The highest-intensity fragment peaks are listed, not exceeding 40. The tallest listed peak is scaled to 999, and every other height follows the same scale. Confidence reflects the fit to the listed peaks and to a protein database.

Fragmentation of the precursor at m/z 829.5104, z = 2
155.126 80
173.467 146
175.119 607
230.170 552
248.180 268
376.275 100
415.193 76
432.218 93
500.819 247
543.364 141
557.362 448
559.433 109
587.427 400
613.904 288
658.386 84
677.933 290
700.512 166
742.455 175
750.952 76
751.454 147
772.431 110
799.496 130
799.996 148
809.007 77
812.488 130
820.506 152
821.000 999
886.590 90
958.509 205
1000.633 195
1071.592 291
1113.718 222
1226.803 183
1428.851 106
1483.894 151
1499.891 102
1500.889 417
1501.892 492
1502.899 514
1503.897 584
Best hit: [+229.1629]-K[+229.1629]LWNLIQER - firm
Chemical formula: C71[13C]8H130N18[15N]2O18
Calculated mass: 1657.0081 Da
Error: -1.1 ppm
Share of listed intensity explained: 63%
Taxon: Chaetomium thermophilum
Residues whose order the peaks leave open: none
Interpreted peaks: y1 at 175.119, cleaved tag at 230.170, y3-NH3 at 415.193, y3 at 432.218, b4++ at 500.819, b5++ at 557.362, a1 at 559.433, b1 at 587.427, b6++ at 613.904, y5 at 658.386, b7++ at 677.933, b2 at 700.512, b8++ at 742.455, y6 at 772.431, p-H2O++ at 820.506, p-NH3++ at 821.000, b3 at 886.590, y7 at 958.509, b4 at 1000.633, y8 at 1071.592, b5 at 1113.718, b6 at 1226.803, b8 at 1483.894

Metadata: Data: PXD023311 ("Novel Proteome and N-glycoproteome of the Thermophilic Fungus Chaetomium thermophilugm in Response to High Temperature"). Species: Thermochaetoides thermophila. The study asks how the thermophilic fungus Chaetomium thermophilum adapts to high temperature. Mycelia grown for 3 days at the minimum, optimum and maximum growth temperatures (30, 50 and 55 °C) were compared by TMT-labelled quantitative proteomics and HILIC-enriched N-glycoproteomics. Sample details: strain: CGMCC 3.17990; material: mycelium; medium: CCM medium; time: 3 days growth; temperature: 30, 50 and 55 °C mixed in one TMT set; fraction: 17. Enzyme used for proteolysis: trypsin. Acquisition details: instrument Q Exactive Plus, fragmentation HCD.